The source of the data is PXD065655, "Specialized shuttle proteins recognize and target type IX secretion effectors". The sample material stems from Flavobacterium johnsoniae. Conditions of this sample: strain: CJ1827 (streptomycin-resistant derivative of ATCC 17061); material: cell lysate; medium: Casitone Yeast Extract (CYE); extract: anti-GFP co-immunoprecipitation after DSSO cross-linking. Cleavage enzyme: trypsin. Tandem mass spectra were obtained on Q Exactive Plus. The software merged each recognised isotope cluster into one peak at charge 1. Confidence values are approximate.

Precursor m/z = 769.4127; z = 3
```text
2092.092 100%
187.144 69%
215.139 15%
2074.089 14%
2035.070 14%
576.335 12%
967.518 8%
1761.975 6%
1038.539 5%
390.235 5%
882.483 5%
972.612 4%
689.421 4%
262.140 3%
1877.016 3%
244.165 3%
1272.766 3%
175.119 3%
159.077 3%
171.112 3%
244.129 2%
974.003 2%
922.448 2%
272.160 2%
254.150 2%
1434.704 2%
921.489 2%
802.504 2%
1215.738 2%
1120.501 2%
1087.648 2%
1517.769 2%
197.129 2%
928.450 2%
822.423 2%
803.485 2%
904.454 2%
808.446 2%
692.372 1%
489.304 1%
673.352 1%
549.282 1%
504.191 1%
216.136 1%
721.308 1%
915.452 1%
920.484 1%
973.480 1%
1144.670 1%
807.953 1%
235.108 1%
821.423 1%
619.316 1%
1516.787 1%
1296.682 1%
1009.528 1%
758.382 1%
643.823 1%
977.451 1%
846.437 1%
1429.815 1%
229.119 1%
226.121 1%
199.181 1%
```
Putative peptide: TLGTGDFE[+57.0215]NVKDGLLISVKDK
Estimated probability: 40%
Next best: TLGTGDFENVKD[+57.0215]GLLISVKDK, probability 20%; TLGTGDFENVK[+57.0215]DGLLISVKDK, probability 10%
Interpreted peaks under the best match: y(19) = 2092.092, a(2) = 187.144, b(2) = 215.139, y(19)-H2O = 2074.089, y(18) = 2035.070, y(5) = 576.335, y(17)^2+ = 967.518, y(15) = 1761.975, y(3) = 390.235, y(9) = 972.612, y(6) = 689.421, y(2) = 262.140, y(16) = 1877.016, a(3) = 244.165, int. GT = 159.077, int. LG = 171.112, y(2)-H2O = 244.129, b(3) = 272.160, b(3)-H2O = 254.150, y(7) = 802.504, y(11) = 1215.738, b(2)-H2O = 197.129, y(4) = 489.304, y(14)^2+ = 807.953, y(18)-NH3^2+ = 1009.528